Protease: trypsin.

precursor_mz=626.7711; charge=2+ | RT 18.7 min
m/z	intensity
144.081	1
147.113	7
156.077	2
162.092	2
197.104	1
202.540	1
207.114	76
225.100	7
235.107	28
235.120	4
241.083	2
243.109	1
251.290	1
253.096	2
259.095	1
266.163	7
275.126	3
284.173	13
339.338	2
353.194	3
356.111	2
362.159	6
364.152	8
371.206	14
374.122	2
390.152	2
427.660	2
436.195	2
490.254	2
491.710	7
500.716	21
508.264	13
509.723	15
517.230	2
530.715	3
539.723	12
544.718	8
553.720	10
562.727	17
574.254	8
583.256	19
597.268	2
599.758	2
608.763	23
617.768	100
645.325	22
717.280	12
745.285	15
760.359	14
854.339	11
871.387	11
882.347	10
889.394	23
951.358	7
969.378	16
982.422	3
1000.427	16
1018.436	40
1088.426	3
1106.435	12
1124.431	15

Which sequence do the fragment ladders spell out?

A neutral mass of 1251.528 Da follows from the precursor at m/z 626.7711 with charge 2+.

Start at 19.018 (water plus a proton) and follow the y series from the C-terminus:
y1 147.113: +128.095 = K
y2 284.173: +137.060 = H
y3 371.206: +87.033 = S
y4 508.264: +137.058 = H
y5 645.325: +137.061 = H
y6 760.359: +115.034 = D
y7 889.394: +129.035 = E
y8 1018.436: +129.042 = E
Between the last y ion and the whole peptide (MH+): 234.10 = maybe A + Y, or F + S, or H + P; order not shown

b series (read from the N-terminus; start 1.007, a proton):
b2 235.107: +234.100 = maybe A + Y, or F + S, or H + P; order not shown
b3 364.152: +129.045 = E
b? 745.285: +381.133 = an open gap
b? 882.347: +137.062 = H
b? 969.378: +87.031 = S
b? 1106.435: +137.057 = H
From the last b ion to the whole peptide (MH+ - H2O): 128.09 = K

From these steps alone: {234.100}EEDHHSHK.

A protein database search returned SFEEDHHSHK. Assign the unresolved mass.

SF accounts for the 234.100 gap (calc. 234.100).
The peptide's calculated mass is 1251.527 Da.

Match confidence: 0.99
Annotation: y1 147.113; internal HS-28 197.104; a2 207.114; internal HS 225.100; b2 235.107; internal EE-18 241.083; internal DH 253.096; internal EE 259.095; y2-18 266.163; internal HH 275.126; y2 284.173; y3-18 353.194; internal EED-18 356.111; internal HHS 362.159; b3 364.152; y3 371.206; internal EED 374.122; internal DHH 390.152; y7-18^2 436.195; y4-18 490.254; y8-18^2 500.716; y4 508.264; y8^2 509.723; b9-18^2 544.718; b9^2 553.720; y9-18^2 574.254; y9^2 583.256; precursor-18^2 617.768; y5 645.325; b6 745.285; y6 760.359; y7-18 871.387; b7 882.347; y7 889.394; b8-18 951.358; b8 969.378; y8-18 1000.427; y8 1018.436; b9-18 1088.426; b9 1106.435